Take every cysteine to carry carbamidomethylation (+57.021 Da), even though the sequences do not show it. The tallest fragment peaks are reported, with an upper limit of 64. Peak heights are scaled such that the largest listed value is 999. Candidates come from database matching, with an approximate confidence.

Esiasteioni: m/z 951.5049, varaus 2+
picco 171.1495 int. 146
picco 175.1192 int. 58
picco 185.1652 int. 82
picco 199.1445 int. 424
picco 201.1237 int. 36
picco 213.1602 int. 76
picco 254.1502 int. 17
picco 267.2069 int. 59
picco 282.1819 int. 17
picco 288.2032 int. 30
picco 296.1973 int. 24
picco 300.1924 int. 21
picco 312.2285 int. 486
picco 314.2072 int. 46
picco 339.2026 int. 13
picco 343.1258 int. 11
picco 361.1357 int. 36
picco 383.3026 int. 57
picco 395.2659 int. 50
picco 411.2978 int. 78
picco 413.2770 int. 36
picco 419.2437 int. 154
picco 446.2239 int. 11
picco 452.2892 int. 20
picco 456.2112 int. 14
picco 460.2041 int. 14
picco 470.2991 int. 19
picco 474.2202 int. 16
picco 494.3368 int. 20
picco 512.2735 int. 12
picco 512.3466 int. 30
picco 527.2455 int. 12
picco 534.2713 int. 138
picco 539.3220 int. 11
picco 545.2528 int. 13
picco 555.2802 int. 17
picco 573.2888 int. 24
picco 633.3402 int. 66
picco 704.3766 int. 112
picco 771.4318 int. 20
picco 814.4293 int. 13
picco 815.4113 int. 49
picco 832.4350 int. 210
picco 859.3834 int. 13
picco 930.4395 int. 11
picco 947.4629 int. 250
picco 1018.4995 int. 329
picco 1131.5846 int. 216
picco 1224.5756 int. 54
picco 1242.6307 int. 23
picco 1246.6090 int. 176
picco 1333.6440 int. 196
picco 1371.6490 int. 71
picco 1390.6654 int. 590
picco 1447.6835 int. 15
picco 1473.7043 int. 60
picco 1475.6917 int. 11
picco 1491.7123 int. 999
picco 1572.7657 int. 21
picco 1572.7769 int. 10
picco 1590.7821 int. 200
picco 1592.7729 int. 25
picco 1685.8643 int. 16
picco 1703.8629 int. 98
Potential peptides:
1. VVLVTGSDLADQAVDMLR (99%)
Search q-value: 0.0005; From protein: Hydroxyacid dehydrogenase (HWQ14_06310, A0A7H8UBS4)
Matched peaks:
175.1192 → y_1+
288.2032 → y_2+
419.2437 → y_3+
534.2713 → y_4+
633.3402 → y_5+
704.3766 → y_6+
832.4350 → y_7+
947.4629 → y_8+
1018.4995 → y_9+
1131.5846 → y_10+
1246.6090 → y_11+
1333.6440 → y_12+
1390.6654 → y_13+
1491.7123 → y_14+
1590.7821 → y_15+
1703.8629 → y_16+
199.1445 → b_2+
312.2285 → b_3+
411.2978 → b_4+
512.3466 → b_5+
771.4318 → b_8+
814.4293 → y_7-H2O+
815.4113 → y_7-NH3+
930.4395 → y_8-NH3+
1473.7043 → y_14-H2O+
1572.7657 → y_15-H2O+
1685.8643 → y_16-H2O+
494.3368 → b_5-H2O+
171.1495 → a_2+
383.3026 → a_4+
185.1652 → VL-CO internal
201.1237 → VT internal
213.1602 → VL internal
296.1973 → LVT-H2O internal
314.2072 → LVT internal
361.1357 → TGSD internal
413.2770 → VLVT internal

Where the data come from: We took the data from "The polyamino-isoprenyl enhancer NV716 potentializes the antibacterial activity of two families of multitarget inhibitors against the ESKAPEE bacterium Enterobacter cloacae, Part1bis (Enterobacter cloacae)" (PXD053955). Sample from Enterobacter cloacae. Sample conditions: strain: ATCC 23355; material: cell lysate; extract: streptavidin enrichment of click-labelled proteins. Digested with trypsin. Mass spectrometer used: Q Exactive Plus. Fragment peaks have been charge-reduced to 1+ wherever their charge could be determined.